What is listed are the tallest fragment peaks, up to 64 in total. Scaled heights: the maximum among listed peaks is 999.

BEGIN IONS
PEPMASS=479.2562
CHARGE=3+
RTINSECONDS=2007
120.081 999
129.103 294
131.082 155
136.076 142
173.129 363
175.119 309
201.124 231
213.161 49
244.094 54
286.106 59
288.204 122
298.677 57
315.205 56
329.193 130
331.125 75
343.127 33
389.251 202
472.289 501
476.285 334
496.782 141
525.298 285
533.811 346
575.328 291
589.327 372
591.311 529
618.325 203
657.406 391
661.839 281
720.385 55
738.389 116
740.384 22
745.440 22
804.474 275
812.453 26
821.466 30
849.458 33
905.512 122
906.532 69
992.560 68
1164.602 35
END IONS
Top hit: LSAGDSTFGKPTVR, probability 0.99
Molecular formula: C62H102N18O21
Precursor mass error: +0.1 ppm
Bond coverage: 8 of 13
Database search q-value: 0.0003
Protein: Pv-fam-g protein (PF3D7_1455300, Q8IKS5)
Observed mass: 1434.747 Da
Residues whose order the peaks leave open: G4-D5, S6-T7, G9-K10, P11-V13
Ion assignments: 120.08 -> imm(F) | 173.13 -> a2 | 175.12 -> y1 | 201.12 -> b2 | 244.09 -> AGD internal | 331.13 -> SAGD internal | 472.29 -> y4 | 496.78 -> y9++ | 618.33 -> y12++ | 657.41 -> y6 | 661.84 -> y13++ | 804.47 -> y7 | 992.56 -> y9 | 1164.60 -> y11

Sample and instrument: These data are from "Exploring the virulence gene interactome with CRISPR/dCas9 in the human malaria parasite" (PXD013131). The biological material was derived from Plasmodium falciparum 3D7. Experimental condition: strain: 3D7. Proteolysis: trypsin. Mass spectrometer: Q Exactive HF-X. Fragmentation method: HCD.